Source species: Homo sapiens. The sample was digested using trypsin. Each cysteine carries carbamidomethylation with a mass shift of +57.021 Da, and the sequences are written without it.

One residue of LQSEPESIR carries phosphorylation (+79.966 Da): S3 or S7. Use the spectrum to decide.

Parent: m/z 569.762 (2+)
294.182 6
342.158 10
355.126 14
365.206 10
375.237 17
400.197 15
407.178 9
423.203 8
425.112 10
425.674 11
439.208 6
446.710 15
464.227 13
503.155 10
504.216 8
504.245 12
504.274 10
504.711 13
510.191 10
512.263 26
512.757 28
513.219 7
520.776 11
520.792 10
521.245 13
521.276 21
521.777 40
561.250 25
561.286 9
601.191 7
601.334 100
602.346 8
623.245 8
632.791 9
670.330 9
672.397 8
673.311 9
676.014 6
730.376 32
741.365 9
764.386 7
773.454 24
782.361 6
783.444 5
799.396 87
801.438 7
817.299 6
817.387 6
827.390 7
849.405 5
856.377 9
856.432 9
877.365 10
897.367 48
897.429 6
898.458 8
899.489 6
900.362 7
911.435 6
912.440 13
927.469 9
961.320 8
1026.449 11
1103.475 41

What is seen for y3 at 375.237, y5 at 601.334 and y6 at 730.376 fits S3 and does not fit S7. The site of modification is S3; the peptide is LQS(ph)EPESIR.

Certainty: 99%
Ion assignments: {"601.334": "y5", "799.396": "y7-H3PO4", "897.367": "y7", "730.376": "y6", "561.250": "prec-NH3^2", "375.237": "y3", "400.197": "y7-H3PO4^2", "464.227": "y8-H3PO4^2", "504.711": "y8-NH3^2", "520.776": "prec-H3PO4^2", "504.274": "y4", "927.469": "y8-H3PO4", "504.216": "y8-H2O^2", "513.219": "y8^2"}